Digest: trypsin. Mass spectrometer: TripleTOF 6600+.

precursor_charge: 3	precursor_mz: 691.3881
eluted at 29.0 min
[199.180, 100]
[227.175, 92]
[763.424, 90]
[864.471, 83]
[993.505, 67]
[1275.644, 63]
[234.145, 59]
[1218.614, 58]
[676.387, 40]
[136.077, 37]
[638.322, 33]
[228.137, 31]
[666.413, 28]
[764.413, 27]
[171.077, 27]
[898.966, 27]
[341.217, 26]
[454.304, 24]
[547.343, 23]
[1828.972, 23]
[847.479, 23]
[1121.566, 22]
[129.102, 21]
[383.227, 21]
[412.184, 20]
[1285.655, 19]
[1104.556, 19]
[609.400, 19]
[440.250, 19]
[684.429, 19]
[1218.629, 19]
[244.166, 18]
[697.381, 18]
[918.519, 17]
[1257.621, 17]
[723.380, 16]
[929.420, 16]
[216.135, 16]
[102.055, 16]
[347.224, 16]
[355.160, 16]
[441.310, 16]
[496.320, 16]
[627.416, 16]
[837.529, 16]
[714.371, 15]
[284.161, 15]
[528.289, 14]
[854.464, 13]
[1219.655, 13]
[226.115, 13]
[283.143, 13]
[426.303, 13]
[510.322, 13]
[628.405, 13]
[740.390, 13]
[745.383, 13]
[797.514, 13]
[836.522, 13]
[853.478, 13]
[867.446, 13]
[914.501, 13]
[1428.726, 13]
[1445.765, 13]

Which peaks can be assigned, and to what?
y(2) = 234.145, y(3) = 347.224, y(5) = 547.343, y(6) = 676.387, y(7) = 763.424, y(8) = 864.471, y(9) = 993.505, y(10) = 1121.566, y(11) = 1218.614, y(12) = 1275.644, y(12)(2+) = 638.322, y(14) = 1445.765, y(14)(2+) = 723.380, b(2) = 227.175, b(4) = 441.310, b(6) = 627.416, b(7) = 684.429, b(8) = 797.514, y(1)-18 = 129.102, y(2)-18 = 216.135, y(10)-17 = 1104.556, y(12)-18 = 1257.621, y(14)-17 = 1428.726, y(14)-18(2+) = 714.371, y(15)-17(2+) = 764.413, y(18)-17 = 1828.972, y(18)-18(2+) = 914.501, b(5)-18 = 510.322, b(6)-18 = 609.400, b(7)-18 = 666.413, b(9)-18 = 836.522, a(2) = 199.180, internal PQE = 355.160, internal GPQE = 412.184, E immonium = 102.055

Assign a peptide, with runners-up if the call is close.
LILTSVGLGPQETSESLISK
Posterior probability: 99%

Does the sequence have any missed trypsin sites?
Count: 0.